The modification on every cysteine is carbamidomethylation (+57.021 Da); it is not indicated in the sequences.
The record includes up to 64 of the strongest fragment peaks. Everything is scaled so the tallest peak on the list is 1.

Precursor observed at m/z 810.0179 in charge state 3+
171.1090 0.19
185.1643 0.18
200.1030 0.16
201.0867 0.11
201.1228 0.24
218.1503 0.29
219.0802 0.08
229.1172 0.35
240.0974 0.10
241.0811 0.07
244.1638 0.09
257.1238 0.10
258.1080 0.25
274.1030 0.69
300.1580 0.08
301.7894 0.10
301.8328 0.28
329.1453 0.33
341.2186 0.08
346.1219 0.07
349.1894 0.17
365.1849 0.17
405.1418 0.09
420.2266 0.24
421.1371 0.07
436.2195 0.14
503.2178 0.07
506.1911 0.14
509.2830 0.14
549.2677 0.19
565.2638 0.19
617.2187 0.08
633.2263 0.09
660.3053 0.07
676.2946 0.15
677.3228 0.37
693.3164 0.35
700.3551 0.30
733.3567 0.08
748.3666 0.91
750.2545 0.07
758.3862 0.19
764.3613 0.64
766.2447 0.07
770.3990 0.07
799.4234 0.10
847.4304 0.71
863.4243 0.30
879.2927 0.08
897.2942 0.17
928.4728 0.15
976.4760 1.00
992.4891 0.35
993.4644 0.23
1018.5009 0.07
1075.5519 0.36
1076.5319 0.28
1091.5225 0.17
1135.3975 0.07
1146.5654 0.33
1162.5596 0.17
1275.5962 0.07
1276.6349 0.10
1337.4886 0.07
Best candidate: SADMTEDM(ox)QQEAVEVAQEAMAK (probable)
Modified residues: oxidation on M8
Calculated mass: 2427.0240 Da
Explained intensity: 57%
Bonds covered: 15 of 21
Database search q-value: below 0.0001
Species: Sordaria macrospora
Observed mass: 2427.032 Da
Stretches of unproven order: S1-D3, E6-D7, Q9-E11, A21-K22
Fragment matches: {"y2 +AK": 218.1503, "y3 +M": 349.1894, "y4 +A": 420.2266, "y5 +E": 549.2677, "y6 +Q": 677.3228, "y7 +A": 748.3666, "y8 +V": 847.4304, "y9 +E": 976.4760, "y10 +V": 1075.5519, "y11 +A": 1146.5654, "b3 +SAD": 274.1030, "b4 +M": 405.1418, "b5 +T": 506.1911, "b7 +ED": 750.2545, "b8 +M(ox)": 897.2942, "y2-NH3": 201.1228, "y6-NH3": 660.3053, "b6-H2O": 617.2187, "b8-H2O": 879.2927, "b10-H2O": 1135.3975, "int AQ": 200.1030, "int EA": 201.0867, "int VE": 229.1172, "int QE-H2O": 240.0974, "int QQ": 257.1238, "int QE": 258.1080, "int QEA": 329.1453, "int TED": 346.1219}

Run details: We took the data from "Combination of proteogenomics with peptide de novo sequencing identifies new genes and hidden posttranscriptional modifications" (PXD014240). Species: Sordaria macrospora. Sample conditions: strain: R19027 (wild type); genotype: wild type; genome: PRJNA391581; material: mycelium; time: 7 days; medium: BMM liquid medium; method: trypsin digestion, pH 8. Protein cleavage by trypsin.